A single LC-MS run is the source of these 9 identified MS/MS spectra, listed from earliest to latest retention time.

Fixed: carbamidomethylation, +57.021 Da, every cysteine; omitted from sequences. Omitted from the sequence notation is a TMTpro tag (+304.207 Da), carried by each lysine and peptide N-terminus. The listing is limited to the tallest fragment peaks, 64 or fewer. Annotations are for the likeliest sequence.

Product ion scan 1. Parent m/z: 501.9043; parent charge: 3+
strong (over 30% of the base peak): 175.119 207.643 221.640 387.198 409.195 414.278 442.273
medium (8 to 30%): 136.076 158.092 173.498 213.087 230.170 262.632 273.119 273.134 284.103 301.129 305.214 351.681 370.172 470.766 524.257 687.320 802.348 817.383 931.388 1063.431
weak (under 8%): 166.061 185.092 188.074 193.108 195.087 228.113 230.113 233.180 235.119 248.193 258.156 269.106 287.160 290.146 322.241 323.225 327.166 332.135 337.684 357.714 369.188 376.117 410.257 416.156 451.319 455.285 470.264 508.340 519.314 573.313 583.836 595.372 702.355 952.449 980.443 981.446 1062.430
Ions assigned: 175.119 (y1 +R) | 290.146 (y2 +D) | 387.198 (y3 +P) | 524.257 (y4 +H) | 262.632 (y4^2+) | 687.320 (y5 +Y) | 802.348 (y6 +D) | 931.388 (y7 +E) | 1062.430 (y8 +M) | 442.273 (b1 +H) | 221.640 (b1^2+) | 573.313 (b2 +M) | 287.160 (b2^2+) | 702.355 (b3 +E) | 351.681 (b3^2+) | 817.383 (b4 +D) | 409.195 (b4^2+) | 980.443 (b5 +Y) | 158.092 (y1-NH3) | 273.119 (y2-NH3) | 369.188 (y3-H2O) | 370.172 (y3-NH3) | 414.278 (a1) | 952.449 (a5) | 185.092 (internal PD-CO) | 213.087 (internal PD) | 235.119 (internal HP) | 273.134 (internal YH-CO) | 301.129 (internal YH) | 376.117 (internal MED) | 416.156 (internal DYH) | 136.076 (immonium Y) | 305.214 (cleaved tag) | 981.446 (b5 13C)
Peptide: HMEDYHPDR
Match confidence: 99%
Modifications: only the fixed ones; Precursor error: +0.9 ppm; From protein: Rho guanine nucleotide exchange factor 7 (Arhgef7, O55043)

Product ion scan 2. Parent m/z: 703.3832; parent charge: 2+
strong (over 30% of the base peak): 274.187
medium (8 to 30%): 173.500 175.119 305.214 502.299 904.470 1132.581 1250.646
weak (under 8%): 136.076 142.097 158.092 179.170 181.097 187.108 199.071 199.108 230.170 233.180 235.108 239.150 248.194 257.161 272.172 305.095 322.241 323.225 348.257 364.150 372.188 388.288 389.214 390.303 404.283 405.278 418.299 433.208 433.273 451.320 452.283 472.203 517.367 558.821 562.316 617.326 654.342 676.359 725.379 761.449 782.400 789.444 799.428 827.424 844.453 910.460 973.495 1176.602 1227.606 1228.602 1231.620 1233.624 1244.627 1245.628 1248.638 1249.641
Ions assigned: 175.119 (y1 +R) | 274.187 (y2 +V) | 389.214 (y3 +D) | 502.299 (y4 +I) | 617.326 (y5 +D) | 844.453 (y7 +NL) | 973.495 (y8 +E) | 433.273 (b1 +Q) | 562.316 (b2 +E) | 676.359 (b3 +N) | 789.444 (b4 +L) | 904.470 (b5 +D) | 1132.581 (b7 +ID) | 158.092 (y1-NH3) | 257.161 (y2-NH3) | 372.188 (y3-NH3) | 827.424 (y7-NH3) | 405.278 (a1) | 761.449 (a4) | 472.203 (internal ENLD) | 305.214 (cleaved tag)
Peptide: QENLDIDVR
Match confidence: 99%
Modifications: only the fixed ones; Precursor error: -1.1 ppm

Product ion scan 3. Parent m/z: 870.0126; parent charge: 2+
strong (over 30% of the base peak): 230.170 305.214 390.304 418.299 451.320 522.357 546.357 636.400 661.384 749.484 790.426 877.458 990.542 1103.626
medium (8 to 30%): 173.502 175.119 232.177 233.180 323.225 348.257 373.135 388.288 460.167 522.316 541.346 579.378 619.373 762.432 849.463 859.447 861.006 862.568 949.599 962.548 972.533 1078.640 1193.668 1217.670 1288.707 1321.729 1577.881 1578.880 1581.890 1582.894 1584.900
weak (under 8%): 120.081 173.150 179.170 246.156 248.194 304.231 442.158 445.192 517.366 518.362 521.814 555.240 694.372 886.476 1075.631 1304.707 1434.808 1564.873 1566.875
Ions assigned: 451.320 (y1 +K) | 522.357 (y2 +A) | 636.400 (y3 +N) | 749.484 (y4 +I) | 862.568 (y5 +L) | 949.599 (y6 +S) | 1078.640 (y7 +E) | 1193.668 (y8 +D) | 1321.729 (y9 +Q) | 418.299 (b1 +I) | 546.357 (b2 +Q) | 661.384 (b3 +D) | 790.426 (b4 +E) | 877.458 (b5 +S) | 990.542 (b6 +L) | 1103.626 (b7 +I) | 1217.670 (b8 +N) | 1288.707 (b9 +A) | 619.373 (y3-NH3) | 1304.707 (y9-NH3) | 859.447 (b5-H2O) | 972.533 (b6-H2O) | 390.304 (a1) | 518.362 (a2) | 762.432 (a4) | 849.463 (a5) | 962.548 (a6) | 1075.631 (a7) | 861.006 (precursor-H2O^2+) | 373.135 (internal QDE) | 445.192 (internal DESL) | 460.167 (internal QDES) | 305.214 (cleaved tag)
Peptide: IQDESLINAK
Match confidence: 99%
Modifications: only the fixed ones; Precursor error: -0.9 ppm

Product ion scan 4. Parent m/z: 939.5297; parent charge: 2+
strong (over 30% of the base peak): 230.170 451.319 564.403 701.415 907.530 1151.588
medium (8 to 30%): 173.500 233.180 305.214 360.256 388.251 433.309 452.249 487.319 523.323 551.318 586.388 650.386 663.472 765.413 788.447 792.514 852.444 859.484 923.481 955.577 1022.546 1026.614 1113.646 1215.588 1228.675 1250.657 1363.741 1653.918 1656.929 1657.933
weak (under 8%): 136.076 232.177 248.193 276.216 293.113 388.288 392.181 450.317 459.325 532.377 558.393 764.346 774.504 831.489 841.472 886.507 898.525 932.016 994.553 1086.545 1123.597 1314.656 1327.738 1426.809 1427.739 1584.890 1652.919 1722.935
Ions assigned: 451.319 (y1 +K) | 564.403 (y2 +I) | 663.472 (y3 +V) | 792.514 (y4 +E) | 955.577 (y5 +Y) | 1026.614 (y6 +A) | 1113.646 (y7 +S) | 1228.675 (y8 +D) | 1327.738 (y9 +V) | 1426.809 (y10 +V) | 452.249 (b1 +M[+15.9949]) | 551.318 (b2 +V) | 650.386 (b3 +V) | 765.413 (b4 +D) | 852.444 (b5 +S) | 923.481 (b6 +A) | 1086.545 (b7 +Y) | 1215.588 (b8 +E) | 1314.656 (b9 +V) | 1427.739 (b10 +I) | 433.309 (y1-H2O) | 774.504 (y4-H2O) | 487.319 (b2-CH4SO) | 586.388 (b3-CH4SO) | 701.415 (b4-CH4SO) | 788.447 (b5-CH4SO) | 859.484 (b6-CH4SO) | 1022.546 (b7-CH4SO) | 1151.588 (b8-CH4SO) | 1250.657 (b9-CH4SO) | 1363.741 (b10-CH4SO) | 523.323 (a2) | 907.530 (precursor-CH4SO^2+) | 293.113 (internal YE) | 392.181 (internal YEV) | 136.076 (immonium Y) | 305.214 (cleaved tag)
Peptide: M[+15.9949]VVDSAYEVIK
Match confidence: 99%
Modifications: oxidation on M1; Precursor error: -0.9 ppm; From protein: L-lactate dehydrogenase B chain (Ldhb, P42123)

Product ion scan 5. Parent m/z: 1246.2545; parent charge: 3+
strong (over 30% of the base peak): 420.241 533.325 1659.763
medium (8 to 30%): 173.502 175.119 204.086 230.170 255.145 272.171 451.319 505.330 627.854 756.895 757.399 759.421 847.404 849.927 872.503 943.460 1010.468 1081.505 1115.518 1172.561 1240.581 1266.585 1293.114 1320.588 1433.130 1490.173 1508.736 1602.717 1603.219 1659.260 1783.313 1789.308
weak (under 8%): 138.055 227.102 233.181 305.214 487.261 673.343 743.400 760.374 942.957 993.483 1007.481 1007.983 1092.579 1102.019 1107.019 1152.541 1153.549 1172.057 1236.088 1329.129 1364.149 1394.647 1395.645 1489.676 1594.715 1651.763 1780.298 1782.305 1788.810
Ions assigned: 175.119 (y1 +R) | 272.171 (y2 +P) | 487.261 (y4 +SQ) | 673.343 (y5 +W) | 760.374 (y6 +S) | 847.404 (y7 +S) | 1010.468 (y8 +Y) | 1081.505 (y9 +A) | 1152.541 (y10 +A) | 1266.585 (y11 +N) | 1394.647 (y12 +Q) | 1433.130 (y25^2+) | 1489.676 (y26^2+ +L) | 1602.717 (y28^2+ +PE) | 1659.260 (y29^2+ +I) | 420.241 (b1 +D) | 533.325 (b2 +I) | 759.421 (b4 +PE) | 872.503 (b5 +L) | 627.854 (b8^2+ +PER) | 756.895 (b10^2+ +EE) | 849.927 (b12^2+ +GE) | 942.957 (b14^2+ +GE) | 1007.481 (b15^2+ +E) | 1115.518 (b17^2+ +SE) | 1172.057 (b18^2+ +L) | 1236.088 (b19^2+ +Q) | 1293.114 (b20^2+ +N) | 1364.149 (b22^2+ +AA) | 255.145 (y2-NH3) | 505.330 (a2) | 1240.581 (precursor-NH3^3+) | 227.102 (internal PE) | 305.214 (cleaved tag) | 757.399 (b10^2+ 13C) | 943.460 (b14^2+ 13C) | 1007.983 (b15^2+ 13C) | 1153.549 (y10 13C) | 1172.561 (b18^2+ 13C) | 1395.645 (y12 13C) | 1490.173 (y26^2+ 13C) | 1603.219 (y28^2+ 13C)
Peptide: DIPELPEREEGEGEESELQNAAYSSWSQPR
Match confidence: 99%
Modifications: only the fixed ones; Precursor error: -1.2 ppm; From protein: Multiple PDZ domain protein (Mpdz, O55164)

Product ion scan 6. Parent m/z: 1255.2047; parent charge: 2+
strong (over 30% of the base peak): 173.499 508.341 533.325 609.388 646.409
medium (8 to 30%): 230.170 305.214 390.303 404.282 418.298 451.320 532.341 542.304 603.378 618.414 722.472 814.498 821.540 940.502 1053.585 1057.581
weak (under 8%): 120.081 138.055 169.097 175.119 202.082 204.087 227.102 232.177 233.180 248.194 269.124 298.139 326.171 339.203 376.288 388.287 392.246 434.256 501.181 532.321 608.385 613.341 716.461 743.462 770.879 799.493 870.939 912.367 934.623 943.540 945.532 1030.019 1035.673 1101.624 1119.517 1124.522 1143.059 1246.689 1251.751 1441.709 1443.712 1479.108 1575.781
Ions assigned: 451.320 (y1 +K) | 508.341 (y2 +G) | 609.388 (y3 +T) | 722.472 (y4 +I) | 821.540 (y5 +V) | 934.623 (y6 +I) | 1035.673 (y7 +T) | 1251.751 (y9 +SE) | 418.298 (b1 +I) | 533.325 (b2 +D) | 646.409 (b3 +L) | 743.462 (b4 +P) | 814.498 (b5 +A) | 943.540 (b6 +E) | 1057.581 (b7 +N) | 1575.781 (b12) | 390.303 (a1) | 618.414 (a3) | 1246.689 (precursor-NH3^2+) | 169.097 (internal PA) | 202.082 (internal NS) | 298.139 (internal PAE) | 326.171 (internal DLP) | 305.214 (cleaved tag)
Peptide: IDLPAENSNSETIVITGK
Match confidence: 99%
Modifications: only the fixed ones; Precursor error: +0.6 ppm; From protein: Vigilin (Hdlbp, Q9Z1A6)

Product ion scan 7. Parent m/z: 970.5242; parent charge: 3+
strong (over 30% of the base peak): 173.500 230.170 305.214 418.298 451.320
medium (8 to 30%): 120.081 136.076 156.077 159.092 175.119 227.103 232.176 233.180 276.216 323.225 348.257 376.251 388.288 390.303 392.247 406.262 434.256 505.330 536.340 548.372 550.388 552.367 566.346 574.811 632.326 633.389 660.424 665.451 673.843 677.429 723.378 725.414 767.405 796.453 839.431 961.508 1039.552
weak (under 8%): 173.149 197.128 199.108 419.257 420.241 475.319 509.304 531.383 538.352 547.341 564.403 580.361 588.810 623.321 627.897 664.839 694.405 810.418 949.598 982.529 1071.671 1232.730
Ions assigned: 451.320 (y1 +K) | 552.367 (y2 +T) | 665.451 (y3 +L) | 949.598 (y6 +GQV) | 1232.730 (y8 +PW) | 376.251 (b1 +A) | 725.414 (b4 +SYV) | 796.453 (b5 +A) | 982.529 (b6 +W) | 1039.552 (b7 +G) | 588.810 (b8^2+ +H) | 632.326 (b9^2+ +S) | 839.431 (b13^2+) | 623.321 (b9-H2O^2+) | 673.843 (b10-H2O^2+) | 723.378 (b11-H2O^2+) | 348.257 (a1) | 136.076 (immonium Y) | 159.092 (immonium W) | 305.214 (cleaved tag)
Peptide: ASYVAWGHSTVVDPWGQVLTK
Match confidence: 90%
Modifications: only the fixed ones; Precursor error: -7.7 ppm; From protein: Omega-amidase NIT2 (Nit2, Q497B0)

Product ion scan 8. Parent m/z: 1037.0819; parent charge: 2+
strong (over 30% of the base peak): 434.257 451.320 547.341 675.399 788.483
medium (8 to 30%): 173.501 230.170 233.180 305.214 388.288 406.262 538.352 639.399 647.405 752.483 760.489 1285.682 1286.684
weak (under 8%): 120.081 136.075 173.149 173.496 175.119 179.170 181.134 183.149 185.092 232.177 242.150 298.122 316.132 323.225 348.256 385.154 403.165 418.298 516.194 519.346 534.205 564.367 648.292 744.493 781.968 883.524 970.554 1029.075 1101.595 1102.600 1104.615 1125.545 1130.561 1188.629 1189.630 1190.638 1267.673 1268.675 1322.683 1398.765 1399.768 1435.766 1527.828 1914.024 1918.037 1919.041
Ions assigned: 451.320 (y1 +K) | 538.352 (y2 +S) | 639.399 (y3 +T) | 752.483 (y4 +L) | 883.524 (y5 +M) | 970.554 (y6 +S) | 1101.595 (y7 +M) | 1188.629 (y8 +S) | 1285.682 (y9 +P) | 1398.765 (y10 +L) | 434.257 (b1 +E) | 547.341 (b2 +L) | 675.399 (b3 +Q) | 788.483 (b4 +L) | 1190.638 (b8) | 1267.673 (y9-H2O) | 406.262 (a1) | 519.346 (a2) | 647.405 (a3) | 760.489 (a4) | 185.092 (internal PS) | 242.150 (internal LQ) | 298.122 (internal PSM-H2O) | 316.132 (internal PSM) | 403.165 (internal PSMS) | 534.205 (internal PSMSM) | 305.214 (cleaved tag) | 1102.600 (y7 13C) | 1189.630 (y8 13C) | 1268.675 (y9-H2O 13C) | 1286.684 (y9 13C)
Peptide: ELQLPSMSMLTSK
Match confidence: 99%
Modifications: only the fixed ones; Precursor error: -0.7 ppm

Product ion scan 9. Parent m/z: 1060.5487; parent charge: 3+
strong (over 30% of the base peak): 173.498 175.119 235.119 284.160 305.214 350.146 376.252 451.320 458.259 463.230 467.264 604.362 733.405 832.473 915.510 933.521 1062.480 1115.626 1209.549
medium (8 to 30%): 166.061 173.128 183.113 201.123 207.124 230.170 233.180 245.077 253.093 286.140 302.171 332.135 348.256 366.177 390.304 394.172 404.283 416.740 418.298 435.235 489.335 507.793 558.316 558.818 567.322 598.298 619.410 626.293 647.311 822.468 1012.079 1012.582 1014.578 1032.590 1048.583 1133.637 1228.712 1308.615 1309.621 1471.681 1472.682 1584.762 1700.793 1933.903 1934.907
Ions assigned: 175.119 (y1 +R) | 647.311 (y6) | 1062.480 (y10) | 1209.549 (y11 +F) | 1308.615 (y12 +V) | 1471.681 (y13 +Y) | 1584.762 (y14 +I) | 1933.903 (y17 +PHD) | 376.252 (b1 +A) | 489.335 (b2 +L) | 604.362 (b3 +D) | 733.405 (b4 +E) | 832.473 (b5 +V) | 933.521 (b6 +T) | 1032.590 (b7 +V) | 1133.637 (b8 +T) | 915.510 (b6-H2O) | 1014.578 (b7-H2O) | 1115.626 (b8-H2O) | 1228.712 (b9-H2O) | 348.256 (a1) | 173.128 (internal VT-CO) | 183.113 (internal VT-H2O) | 201.123 (internal VT) | 207.124 (internal PH-CO) | 235.119 (internal PH) | 245.077 (internal DE) | 253.093 (internal HD) | 284.160 (internal TVT-H2O) | 302.171 (internal TVT) | 350.146 (internal PHD) | 366.177 (internal HDI) | 463.230 (internal IPHD) | 626.293 (internal PHDIY) | 305.214 (cleaved tag) | 1309.621 (y12 13C) | 1472.682 (y13 13C) | 1934.907 (y17 13C)
Peptide: ALDEVTVTIPHDIYVFGTQENSVGDR
Match confidence: 99%
Modifications: only the fixed ones; Precursor error: +4.3 ppm; From protein: Phosphatidylinositol 3,4,5-trisphosphate 5-phosphatase 2 (Inppl1, Q9WVR3)

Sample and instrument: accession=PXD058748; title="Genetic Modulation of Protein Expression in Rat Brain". Species sampled: Rattus norvegicus. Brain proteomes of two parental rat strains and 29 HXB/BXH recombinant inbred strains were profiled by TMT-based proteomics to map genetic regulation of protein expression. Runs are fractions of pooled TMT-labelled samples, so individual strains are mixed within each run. Experimental condition: material: whole brain. Enzyme: trypsin. Instrument used: Orbitrap Fusion. Fragmentation used: HCD.